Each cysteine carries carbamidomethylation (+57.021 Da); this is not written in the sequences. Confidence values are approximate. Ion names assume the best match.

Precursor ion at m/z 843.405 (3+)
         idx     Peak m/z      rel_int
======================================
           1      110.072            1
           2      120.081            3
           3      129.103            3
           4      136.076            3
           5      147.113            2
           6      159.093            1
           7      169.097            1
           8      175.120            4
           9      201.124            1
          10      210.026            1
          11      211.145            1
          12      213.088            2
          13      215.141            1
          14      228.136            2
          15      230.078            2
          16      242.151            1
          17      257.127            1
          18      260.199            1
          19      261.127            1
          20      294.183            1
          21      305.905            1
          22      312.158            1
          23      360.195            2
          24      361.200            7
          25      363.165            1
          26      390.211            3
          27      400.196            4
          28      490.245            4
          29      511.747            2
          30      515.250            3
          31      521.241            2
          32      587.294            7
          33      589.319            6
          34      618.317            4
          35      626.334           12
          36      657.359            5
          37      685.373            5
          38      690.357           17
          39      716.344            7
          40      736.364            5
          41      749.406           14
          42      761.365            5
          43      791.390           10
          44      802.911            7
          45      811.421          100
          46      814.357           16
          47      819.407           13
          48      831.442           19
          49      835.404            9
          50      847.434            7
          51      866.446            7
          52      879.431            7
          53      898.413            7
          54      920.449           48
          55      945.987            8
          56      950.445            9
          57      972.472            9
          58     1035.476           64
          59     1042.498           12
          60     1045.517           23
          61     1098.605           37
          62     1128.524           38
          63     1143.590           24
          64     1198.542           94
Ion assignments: y1 +R at 175.120, y2 +W at 361.200, y3 +E at 490.245, y4 +V at 589.319, y5 +T at 690.357, y6 +E at 819.407, y7 +T at 920.449, y8 +D at 1035.476, y9 +Y at 1198.542, y14^2+ at 835.404, b9 at 972.472, b10-H2O^2+ at 521.241, Imm-Y at 136.076, Imm-W at 159.093
Hits:
- TDNDSTKPLSTAVYDTETVEWR | 90%
Modifications: none | Chemical formula: C108H166N28O42 | Calculated monoisotopic mass: 2527.1714 Da | Cleavages seen: 11 of 21 | Taxon: Toxoplasma gondii | Precursor neutral mass: 2527.193 Da | Residues whose order the peaks leave open: T1-P8, S10-V13

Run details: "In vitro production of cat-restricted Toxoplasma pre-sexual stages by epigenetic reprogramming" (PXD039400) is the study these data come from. Organisms in this study: Homo sapiens and Toxoplasma gondii RH. The digest was prepared with trypsin. The data come from Q Exactive HF.